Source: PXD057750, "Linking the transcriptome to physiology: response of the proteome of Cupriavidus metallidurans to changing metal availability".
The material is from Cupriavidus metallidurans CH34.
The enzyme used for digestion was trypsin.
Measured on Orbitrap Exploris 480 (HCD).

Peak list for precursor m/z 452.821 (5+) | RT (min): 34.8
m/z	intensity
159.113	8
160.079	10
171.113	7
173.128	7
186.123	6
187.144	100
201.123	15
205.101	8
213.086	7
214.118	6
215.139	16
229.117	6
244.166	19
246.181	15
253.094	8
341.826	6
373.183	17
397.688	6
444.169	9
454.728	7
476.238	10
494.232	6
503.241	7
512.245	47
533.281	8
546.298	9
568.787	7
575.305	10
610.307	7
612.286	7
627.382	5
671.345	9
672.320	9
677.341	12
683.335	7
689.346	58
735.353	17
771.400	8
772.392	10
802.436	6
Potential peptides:
#1 TRDPSTLHDITPDQAC(cam)AHPK (confidence 0.90)
Theoretical neutral mass: 2259.0702 Da | Matched intensity: 27% | Bond coverage: 9 of 19 | Species: Cupriavidus metallidurans | Precursor neutral mass: 2259.069 Da | Residues whose order the peaks leave open: T1-D3, P4-L7, P12-Q14, C16-H18, P19-K20
Annotated peaks: 244.17 is y2, 341.83 is y9^3+, 373.18 is b3, 397.69 is y7-NH3^2+, 454.73 is b8^2+, 503.24 is b9-H2O^2+, 512.25 is b9^2+, 568.79 is b10^2+, 610.31 is b11-H2O^2+, 612.29 is y5, 683.34 is y6, 771.40 is b7